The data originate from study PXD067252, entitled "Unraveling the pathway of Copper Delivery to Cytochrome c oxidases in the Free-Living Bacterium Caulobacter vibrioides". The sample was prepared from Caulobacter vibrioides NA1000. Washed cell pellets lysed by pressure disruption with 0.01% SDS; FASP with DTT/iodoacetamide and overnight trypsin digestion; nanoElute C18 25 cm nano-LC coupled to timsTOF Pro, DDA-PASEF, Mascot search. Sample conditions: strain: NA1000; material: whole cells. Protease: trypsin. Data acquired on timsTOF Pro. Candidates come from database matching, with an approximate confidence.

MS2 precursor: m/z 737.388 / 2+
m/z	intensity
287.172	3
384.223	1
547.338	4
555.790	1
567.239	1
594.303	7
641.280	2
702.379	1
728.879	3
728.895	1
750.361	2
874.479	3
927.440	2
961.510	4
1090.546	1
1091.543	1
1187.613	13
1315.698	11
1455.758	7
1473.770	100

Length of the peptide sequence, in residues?
13 residues.

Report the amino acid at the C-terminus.
Arginine, R.

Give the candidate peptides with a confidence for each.
ASKPESPTEPFKR 0.99

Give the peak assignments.
b3 at 287.17 | b4 at 384.22 | y4 at 547.34 | y10 2+ at 594.30 | int(PESPTE) at 641.28 | precursor-NH3 2+ at 728.88 | y7 at 874.48 | b9 at 927.44 | y8 at 961.51 | y9 at 1090.55 | y9 13C at 1091.54 | y10 at 1187.61 | y11 at 1315.70 | precursor at 1473.77

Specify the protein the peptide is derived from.
Cobaltochelatase subunit CobT (CCNA_00708, A0A0H3C7M1), residues 2 to 14.

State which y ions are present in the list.
y4, y7, y8, y9, y10 and y11.